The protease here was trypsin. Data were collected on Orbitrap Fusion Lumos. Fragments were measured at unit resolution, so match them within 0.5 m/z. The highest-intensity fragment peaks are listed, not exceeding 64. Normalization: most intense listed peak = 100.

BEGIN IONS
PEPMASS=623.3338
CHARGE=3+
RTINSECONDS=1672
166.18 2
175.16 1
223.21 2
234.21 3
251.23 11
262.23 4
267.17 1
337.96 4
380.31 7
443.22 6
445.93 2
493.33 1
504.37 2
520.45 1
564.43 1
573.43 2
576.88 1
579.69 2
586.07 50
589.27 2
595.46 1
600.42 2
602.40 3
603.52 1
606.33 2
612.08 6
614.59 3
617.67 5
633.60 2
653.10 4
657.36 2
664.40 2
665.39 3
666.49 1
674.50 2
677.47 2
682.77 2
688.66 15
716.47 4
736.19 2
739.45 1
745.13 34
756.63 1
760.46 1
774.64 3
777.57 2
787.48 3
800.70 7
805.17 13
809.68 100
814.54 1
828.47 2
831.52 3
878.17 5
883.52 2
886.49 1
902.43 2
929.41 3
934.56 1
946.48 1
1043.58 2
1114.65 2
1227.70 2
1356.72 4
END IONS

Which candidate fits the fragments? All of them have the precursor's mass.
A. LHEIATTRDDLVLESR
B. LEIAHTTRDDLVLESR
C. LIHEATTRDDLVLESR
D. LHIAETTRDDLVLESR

The answer is A, LHEIATTRDDLVLESR.

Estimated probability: 99%
Fragment matches:
262.23: y2
716.47: y6
831.52: y7
602.40: y10++
653.10: y11++
688.66: y12++
745.13: y13++
809.68: y14++
878.17: y15++
586.07: y15+++
251.23: b2
380.31: b3
665.39: b6
633.60: b11++
223.21: a2
666.49: b6 13C